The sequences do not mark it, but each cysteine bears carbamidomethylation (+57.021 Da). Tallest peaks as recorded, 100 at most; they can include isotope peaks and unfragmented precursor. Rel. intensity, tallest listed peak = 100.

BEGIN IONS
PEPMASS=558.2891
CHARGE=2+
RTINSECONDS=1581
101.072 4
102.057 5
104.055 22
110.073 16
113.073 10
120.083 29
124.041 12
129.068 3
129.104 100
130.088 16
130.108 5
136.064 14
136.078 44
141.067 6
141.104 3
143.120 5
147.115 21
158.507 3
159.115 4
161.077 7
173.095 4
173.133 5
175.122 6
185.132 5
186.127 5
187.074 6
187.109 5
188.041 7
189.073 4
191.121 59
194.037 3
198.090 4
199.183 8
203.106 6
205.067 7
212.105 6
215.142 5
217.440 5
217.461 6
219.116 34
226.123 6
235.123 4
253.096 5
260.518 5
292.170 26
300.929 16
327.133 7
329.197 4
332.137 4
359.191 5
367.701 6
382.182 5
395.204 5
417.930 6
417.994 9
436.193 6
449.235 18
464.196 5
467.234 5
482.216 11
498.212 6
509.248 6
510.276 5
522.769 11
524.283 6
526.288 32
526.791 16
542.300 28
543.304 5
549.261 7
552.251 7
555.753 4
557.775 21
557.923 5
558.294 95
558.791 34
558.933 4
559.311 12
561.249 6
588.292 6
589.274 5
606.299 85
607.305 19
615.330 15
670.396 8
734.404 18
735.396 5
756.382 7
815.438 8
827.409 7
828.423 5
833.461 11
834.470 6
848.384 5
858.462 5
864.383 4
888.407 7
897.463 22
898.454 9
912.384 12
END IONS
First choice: AFYKPNM[Oxidation]TK, probability 0.99
Mods: oxidation on M7
Molecular formula: C51H78N12O14S
Error: +13.9 ppm
Share of listed intensity explained: 52%
Cleavages seen: 7 of 8
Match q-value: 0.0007
Protein: HD domain-containing protein (RAK27_15590, A0AAW9JWT6)
Residues: 308-316
Organism: Carnobacterium maltaromaticum
Neutral mass: 1114.564 Da
Order not shown by the fragments: M7-T8
Marked peaks: M immonium = 104.055 | F immonium = 120.083 | y1-H2O = 129.104 | y1-NH3 = 130.088 | y1-H2O+i = 130.108 | Y immonium = 136.078 | y1 = 147.115 | a2 = 191.121 | b2 = 219.116 | y6-NH3^2 = 359.191 | y6^2 = 367.701 | b3 = 382.182 | y3 = 395.204 | y7^2 = 449.235 | y4 = 509.248 | b4 = 510.276 | y8^2 = 522.769 | precursor-CH4SO^2 = 526.288 | precursor-CH4SO^2+i = 526.791 | y5-CH4SO = 542.300 | y5-CH4SO+i = 543.304 | y5-H2O = 588.292 | y5-NH3 = 589.274 | y5 = 606.299 | y5+i = 607.305 | y6-CH4SO = 670.396 | y6 = 734.404 | y7-CH4SO = 833.461 | y7-CH4SO+i = 834.470 | y7 = 897.463

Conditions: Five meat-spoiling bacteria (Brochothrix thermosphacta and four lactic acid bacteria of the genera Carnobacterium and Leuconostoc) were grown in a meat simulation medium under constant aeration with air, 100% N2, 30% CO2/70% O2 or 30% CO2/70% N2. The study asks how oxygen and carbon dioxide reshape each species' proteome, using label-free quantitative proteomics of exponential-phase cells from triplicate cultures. Protein digestion was performed with trypsin. MS/MS on Q Exactive HF-X, fragmentation by HCD.